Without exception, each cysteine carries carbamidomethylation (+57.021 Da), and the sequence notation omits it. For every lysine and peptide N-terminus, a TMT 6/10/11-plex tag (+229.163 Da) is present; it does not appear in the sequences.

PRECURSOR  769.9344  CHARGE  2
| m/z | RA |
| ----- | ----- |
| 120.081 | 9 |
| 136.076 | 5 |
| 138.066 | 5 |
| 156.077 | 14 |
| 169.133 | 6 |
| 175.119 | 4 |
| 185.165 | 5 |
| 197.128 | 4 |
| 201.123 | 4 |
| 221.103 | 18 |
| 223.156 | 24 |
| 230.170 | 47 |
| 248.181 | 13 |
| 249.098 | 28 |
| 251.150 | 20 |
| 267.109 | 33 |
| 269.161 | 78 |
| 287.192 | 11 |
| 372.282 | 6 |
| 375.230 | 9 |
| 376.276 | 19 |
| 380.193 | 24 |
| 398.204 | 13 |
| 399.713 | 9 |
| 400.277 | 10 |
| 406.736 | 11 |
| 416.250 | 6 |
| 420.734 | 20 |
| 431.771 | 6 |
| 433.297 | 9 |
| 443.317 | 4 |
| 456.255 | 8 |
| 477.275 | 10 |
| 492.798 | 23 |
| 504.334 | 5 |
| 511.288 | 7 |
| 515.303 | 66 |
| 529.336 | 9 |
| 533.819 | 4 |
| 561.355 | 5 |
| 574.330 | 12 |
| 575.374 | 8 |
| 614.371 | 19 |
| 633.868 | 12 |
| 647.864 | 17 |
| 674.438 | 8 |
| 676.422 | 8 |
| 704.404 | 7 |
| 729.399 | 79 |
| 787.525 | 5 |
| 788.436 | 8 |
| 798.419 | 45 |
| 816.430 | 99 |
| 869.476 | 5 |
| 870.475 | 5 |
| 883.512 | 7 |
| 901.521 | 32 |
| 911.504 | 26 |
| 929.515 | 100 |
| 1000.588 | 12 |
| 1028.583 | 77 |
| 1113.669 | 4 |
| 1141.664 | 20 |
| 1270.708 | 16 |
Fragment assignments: {"269.161": "y2", "398.204": "y3", "511.288": "y4", "287.192": "b1", "400.277": "b2", "515.303": "b3", "614.371": "b4", "729.399": "b5", "816.430": "b6", "929.515": "b7", "1028.583": "b8", "1141.664": "b9", "1270.708": "b10", "251.150": "y2-H2O", "380.193": "y3-H2O", "798.419": "b6-H2O", "911.504": "b7-H2O", "372.282": "a2", "788.436": "a6", "901.521": "a7", "1000.588": "a8", "1113.669": "a9", "201.123": "internal-SL", "249.098": "internal-EH-H2O", "267.109": "internal-EH", "230.170": "cleaved tag"}
Peptide matches:
1) GLDVDSLVIEHI	0.99
PTMs: only the fixed ones
Formula: C66[13C]4H116N15[15N]O22
Calculated monoisotopic mass: 1537.8555 Da
Intensity explained: 71%
Backbone bonds with an ion: 10 of 11
Protein: Large ribosomal subunit protein uL22 (RPL17, P18621)
Position in protein: 106-117
Species: Homo sapiens
Observed mass: 1537.854 Da
Termini: one end was not made by the enzyme

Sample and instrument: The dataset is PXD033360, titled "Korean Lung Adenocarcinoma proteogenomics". The analysed material came from Homo sapiens. Sample details: material: lung tissue; clinical group: never-smoker lung adenocarcinoma without EGFR or ALK alteration; extract: tryptic peptides, high-pH reversed-phase fraction, global proteome; fraction: 5. Proteolysis was carried out with trypsin. Instrument: Q Exactive, HCD.